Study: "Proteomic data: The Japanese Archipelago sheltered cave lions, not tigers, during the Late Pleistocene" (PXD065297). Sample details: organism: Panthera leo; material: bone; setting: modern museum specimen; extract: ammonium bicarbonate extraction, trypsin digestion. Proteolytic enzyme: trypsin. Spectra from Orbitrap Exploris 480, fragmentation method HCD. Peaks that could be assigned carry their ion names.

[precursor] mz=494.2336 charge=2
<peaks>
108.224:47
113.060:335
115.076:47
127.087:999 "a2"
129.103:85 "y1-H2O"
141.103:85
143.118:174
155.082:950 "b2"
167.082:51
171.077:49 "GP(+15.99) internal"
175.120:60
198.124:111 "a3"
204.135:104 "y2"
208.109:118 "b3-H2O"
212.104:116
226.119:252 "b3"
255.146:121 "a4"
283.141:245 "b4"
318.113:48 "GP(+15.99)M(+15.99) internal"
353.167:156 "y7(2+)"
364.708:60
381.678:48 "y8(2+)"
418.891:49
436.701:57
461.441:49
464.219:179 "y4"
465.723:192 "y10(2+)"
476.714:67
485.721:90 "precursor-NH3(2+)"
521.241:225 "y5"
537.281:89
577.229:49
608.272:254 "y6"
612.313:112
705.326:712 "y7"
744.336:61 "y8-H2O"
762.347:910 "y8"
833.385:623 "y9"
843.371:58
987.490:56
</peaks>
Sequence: GPAGPSGP(+15.99)M(+15.99)GK [90%]
Monoisotopic mass: 986.4491 Da
Precursor error: +3.6 ppm
Matched intensity: 81%
Backbone bonds with an ion: 8 of 10
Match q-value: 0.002
Neutral mass: 986.453 Da
Order not shown by the fragments: P8-M9, G10-K11